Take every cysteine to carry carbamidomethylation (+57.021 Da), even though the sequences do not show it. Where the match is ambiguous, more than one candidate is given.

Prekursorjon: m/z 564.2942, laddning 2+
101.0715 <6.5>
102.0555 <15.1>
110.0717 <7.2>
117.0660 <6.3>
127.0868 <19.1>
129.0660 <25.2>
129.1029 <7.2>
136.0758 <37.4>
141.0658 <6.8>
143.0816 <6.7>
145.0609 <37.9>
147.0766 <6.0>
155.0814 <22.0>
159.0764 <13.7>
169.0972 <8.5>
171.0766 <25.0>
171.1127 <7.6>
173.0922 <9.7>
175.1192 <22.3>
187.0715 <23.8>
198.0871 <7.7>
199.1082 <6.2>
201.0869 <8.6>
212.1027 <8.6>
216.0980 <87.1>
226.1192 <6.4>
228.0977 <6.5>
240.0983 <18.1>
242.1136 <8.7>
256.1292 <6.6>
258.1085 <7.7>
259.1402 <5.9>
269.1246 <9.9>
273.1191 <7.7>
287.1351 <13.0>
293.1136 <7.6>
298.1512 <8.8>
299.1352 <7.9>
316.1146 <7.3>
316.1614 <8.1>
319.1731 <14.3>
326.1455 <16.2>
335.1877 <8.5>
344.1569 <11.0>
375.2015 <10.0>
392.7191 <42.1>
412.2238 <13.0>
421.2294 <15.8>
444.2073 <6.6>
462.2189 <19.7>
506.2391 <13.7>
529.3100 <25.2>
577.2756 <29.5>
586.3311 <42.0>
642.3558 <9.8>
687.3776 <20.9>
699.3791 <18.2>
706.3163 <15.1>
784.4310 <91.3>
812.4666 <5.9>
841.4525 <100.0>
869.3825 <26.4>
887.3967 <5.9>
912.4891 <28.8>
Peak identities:
175.1192,y1 +R
319.1731,y3 +GS
529.3100,y5 +PI
586.3311,y6 +G
687.3776,y7 +T
784.4310,y8 +P
392.7191,y8²⁺
841.4525,y9 +G
421.2294,y9²⁺
912.4891,y10 +A
145.0609,b2 +SG
216.0980,b3 +A
287.1351,b4 +A
344.1569,b5 +G
335.1877,y7-H2O²⁺
412.2238,y9-H2O²⁺
198.0871,b3-H2O
269.1246,b4-H2O
326.1455,b5-H2O
117.0660,a2
259.1402,a4
316.1614,a5
101.0715,int. GA-CO
127.0868,int. GP-CO
129.0660,int. GA
141.0658,int. TG-H2O
143.0816,int. AA
155.0814,int. GP
159.0764,int. TG
171.1127,int. IG
199.1082,int. PT
226.1192,int. AGP
256.1292,int. GPT
Best match: SGAAGPTGPIGSR (99%)
Modified residues: none | Chemical formula: C46H78N16O17 | Precursor error: +0.7 ppm | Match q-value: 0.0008 | Protein's organism: Homo sapiens

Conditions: Material from Homo sapiens was analysed. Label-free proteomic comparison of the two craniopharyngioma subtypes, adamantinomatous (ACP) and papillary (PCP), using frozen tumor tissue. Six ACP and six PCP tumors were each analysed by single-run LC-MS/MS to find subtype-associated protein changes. Sample details: material: tumor tissue; clinical group: papillary craniopharyngioma. Protease for the digest: trypsin. How were the spectra acquired? On Q Exactive Plus, using HCD.